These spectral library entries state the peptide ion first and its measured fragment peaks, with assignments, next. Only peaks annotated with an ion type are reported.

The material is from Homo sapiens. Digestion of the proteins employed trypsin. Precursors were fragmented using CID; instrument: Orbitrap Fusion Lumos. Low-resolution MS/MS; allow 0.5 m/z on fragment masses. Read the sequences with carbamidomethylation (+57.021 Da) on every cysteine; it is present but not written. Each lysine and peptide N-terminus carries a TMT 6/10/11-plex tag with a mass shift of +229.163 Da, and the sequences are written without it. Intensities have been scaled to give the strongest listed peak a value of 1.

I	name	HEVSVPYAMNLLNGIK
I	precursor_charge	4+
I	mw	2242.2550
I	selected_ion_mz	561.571
376.26 [1.00] y1
377.28 [0.27] y1 isotope
391.36 [0.24] b5(2+)
489.38 [0.20] y2
490.31 [0.08] y2 isotope
521.51 [0.11] b7(2+)
546.38 [0.31] y3
547.36 [0.07] y3 isotope
622.46 [0.06] b9(2+)
643.31 [0.12] y4-17
660.41 [0.37] y4
661.42 [0.16] y4 isotope
679.59 [0.44] b10(2+)
732.21 [0.10] y11(2+)
735.79 [0.22] b11(2+)
756.42 [0.11] y5-17
757.49 [0.07] y5-17 isotope
773.43 [0.04] y5
781.46 [0.25] b5 or y12(2+)
792.90 [0.38] b12(2+)
878.28 [0.32] b14(2+)
END
Confidence in the match: firm, 99%